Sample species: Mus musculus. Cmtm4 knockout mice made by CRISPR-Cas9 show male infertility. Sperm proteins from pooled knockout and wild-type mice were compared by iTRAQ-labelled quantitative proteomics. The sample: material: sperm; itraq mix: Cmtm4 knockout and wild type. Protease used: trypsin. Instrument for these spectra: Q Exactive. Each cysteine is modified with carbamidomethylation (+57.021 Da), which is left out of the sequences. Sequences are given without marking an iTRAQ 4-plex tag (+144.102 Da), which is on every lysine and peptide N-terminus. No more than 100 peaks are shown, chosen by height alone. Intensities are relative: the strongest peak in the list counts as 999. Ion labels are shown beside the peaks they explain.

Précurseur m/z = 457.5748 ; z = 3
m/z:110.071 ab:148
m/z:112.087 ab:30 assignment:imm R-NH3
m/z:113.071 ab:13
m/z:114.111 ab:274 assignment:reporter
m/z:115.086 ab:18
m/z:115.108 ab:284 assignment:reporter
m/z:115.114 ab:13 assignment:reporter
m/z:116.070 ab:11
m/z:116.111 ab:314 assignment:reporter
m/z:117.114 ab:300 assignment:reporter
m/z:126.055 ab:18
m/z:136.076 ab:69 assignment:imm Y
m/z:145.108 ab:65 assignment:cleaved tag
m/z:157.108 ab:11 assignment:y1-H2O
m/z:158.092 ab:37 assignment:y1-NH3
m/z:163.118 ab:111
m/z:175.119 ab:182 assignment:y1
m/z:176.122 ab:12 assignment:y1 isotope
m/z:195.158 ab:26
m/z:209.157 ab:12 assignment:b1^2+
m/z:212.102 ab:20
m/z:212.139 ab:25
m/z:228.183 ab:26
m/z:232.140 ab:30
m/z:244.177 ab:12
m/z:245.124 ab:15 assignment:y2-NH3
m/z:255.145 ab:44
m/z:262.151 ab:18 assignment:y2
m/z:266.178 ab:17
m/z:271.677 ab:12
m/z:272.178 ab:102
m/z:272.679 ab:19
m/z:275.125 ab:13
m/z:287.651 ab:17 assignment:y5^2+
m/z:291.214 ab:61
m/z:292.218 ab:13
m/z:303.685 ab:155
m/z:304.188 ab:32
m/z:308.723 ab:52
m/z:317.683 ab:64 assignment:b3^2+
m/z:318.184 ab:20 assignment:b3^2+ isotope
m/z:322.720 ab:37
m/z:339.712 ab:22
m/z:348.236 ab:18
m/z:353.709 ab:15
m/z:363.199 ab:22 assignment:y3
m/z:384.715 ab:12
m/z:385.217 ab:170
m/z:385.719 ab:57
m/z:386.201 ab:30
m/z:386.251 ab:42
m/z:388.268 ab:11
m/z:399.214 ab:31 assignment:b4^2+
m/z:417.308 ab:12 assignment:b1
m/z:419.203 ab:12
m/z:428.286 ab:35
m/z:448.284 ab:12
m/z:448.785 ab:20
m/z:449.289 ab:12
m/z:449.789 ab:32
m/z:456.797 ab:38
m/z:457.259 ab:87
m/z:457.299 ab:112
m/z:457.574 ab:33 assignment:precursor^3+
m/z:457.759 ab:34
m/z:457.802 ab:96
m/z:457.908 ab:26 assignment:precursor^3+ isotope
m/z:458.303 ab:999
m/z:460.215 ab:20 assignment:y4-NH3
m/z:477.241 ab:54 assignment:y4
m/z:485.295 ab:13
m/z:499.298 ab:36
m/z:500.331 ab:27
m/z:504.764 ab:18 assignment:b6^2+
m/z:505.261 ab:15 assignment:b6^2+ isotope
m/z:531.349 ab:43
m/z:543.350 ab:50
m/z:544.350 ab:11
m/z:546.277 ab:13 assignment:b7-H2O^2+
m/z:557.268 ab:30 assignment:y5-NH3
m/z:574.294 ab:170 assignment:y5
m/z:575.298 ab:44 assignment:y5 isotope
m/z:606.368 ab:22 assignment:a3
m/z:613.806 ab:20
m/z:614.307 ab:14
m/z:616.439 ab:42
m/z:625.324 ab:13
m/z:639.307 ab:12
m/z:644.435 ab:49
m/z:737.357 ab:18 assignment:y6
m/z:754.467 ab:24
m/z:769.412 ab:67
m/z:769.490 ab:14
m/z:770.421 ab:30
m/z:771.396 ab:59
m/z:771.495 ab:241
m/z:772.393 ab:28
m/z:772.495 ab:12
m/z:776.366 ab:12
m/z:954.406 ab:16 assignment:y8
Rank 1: KGCYPNTSR
Confidence: secure
Elemental formula: C52[13C]6H95N17[15N]2O17S; Monoisotopic mass: 1369.7016 Da; Error: +0.7 ppm; Bond coverage: 7 of 8; From protein: Serine/threonine-protein phosphatase with EF-hands 1 (Ppef1, O35655); Protein's organism: Mus musculus; Neutral mass: 1369.703 Da; Order not fixed by the main ion series: G2-C3